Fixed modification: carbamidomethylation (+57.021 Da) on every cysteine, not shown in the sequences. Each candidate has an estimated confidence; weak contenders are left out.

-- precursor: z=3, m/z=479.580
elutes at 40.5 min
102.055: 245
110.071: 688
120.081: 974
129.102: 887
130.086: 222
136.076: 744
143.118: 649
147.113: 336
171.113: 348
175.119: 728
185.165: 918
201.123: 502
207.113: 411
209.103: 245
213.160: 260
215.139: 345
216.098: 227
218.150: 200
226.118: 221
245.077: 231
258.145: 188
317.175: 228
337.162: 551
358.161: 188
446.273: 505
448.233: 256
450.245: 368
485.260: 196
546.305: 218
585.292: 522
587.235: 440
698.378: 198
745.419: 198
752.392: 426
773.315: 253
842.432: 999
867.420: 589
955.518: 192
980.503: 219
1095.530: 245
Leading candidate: VLEDIDSFDKQK
Probability: 0.99
Other possibilities: none
Elemental formula: C63H101N15O23
Cleavages seen: 6 of 11
Order not shown by the fragments: V1-L2, S7-Q11
Fragment annotation:
mz,ion
102.055,imm E
120.081,imm F
129.102,y1-H2O
130.086,y1-NH3
147.113,y1
185.165,a2
213.160,b2
258.145,y2-NH3
358.161,int LED
752.392,y6
867.420,y7
980.503,y8
1095.530,y9
Probably co-isolated: AVPTNLGSLHCLR, 3+, precursor 479.93. Ions: b2 171.113, y1 175.119, y3 448.233, y4 585.292, y5 698.378, y7 842.432, y8 955.518

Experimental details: The sample originates from Schistosoma mansoni. Conditions of this sample: material: esophageal fragment; time: adult, 45 days after mouse infection. The proteins were cleaved with trypsin.